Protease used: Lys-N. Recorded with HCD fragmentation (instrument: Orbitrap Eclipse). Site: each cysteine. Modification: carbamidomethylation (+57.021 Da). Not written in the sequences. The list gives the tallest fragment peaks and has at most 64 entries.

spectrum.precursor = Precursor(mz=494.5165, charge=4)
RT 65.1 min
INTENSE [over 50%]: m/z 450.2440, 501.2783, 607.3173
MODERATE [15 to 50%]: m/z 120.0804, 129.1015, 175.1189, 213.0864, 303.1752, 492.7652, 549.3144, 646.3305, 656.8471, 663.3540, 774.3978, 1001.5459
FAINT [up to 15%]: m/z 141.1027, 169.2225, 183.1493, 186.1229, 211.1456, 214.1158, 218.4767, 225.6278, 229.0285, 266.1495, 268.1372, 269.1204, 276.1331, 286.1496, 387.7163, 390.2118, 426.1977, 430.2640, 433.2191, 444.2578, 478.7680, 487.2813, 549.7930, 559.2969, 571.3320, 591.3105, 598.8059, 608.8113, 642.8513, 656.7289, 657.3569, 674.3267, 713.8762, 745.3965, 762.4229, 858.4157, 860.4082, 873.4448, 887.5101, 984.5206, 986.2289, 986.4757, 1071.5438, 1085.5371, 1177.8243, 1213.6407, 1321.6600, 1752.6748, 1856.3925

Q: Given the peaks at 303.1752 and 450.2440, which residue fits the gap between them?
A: Delta = 147.0688; match: phenylalanine (F) (residue mass 147.0684).

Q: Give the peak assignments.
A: b10(2+) (607.3173), y3 (450.2440), b8(2+) (501.2783), y5 (663.3540), Imm-F (120.0804), y4 (549.3144), y2 (303.1752), int PD (213.0864), b8-NH3(2+) (492.7652), y5-NH3 (646.3305), y1 (175.1189), b8 (1001.5459), b11(2+) (656.8471), y2-NH3 (286.1496), b12(2+) (713.8762), b10-NH3(2+) (598.8059), y6-NH3 (745.3965), y6 (762.4229), b7(2+) (444.2578), int VN-CO (186.1229), b8-NH3 (984.5206), b10 (1213.6407), int NPDV (426.1977), y3-NH3 (433.2191), int VN (214.1158), int QF (276.1331), b7 (887.5101), b6(2+) (387.7163), y3(2+) (225.6278), b2-NH3 (211.1456)

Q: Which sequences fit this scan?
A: KVQFRDLNPDVNVFQR
ID confidence: secure

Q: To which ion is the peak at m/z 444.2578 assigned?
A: Assignment for m/z 444.2578: b7(2+), i.e. the first 7 residues (KVQFRDL), charge 2+.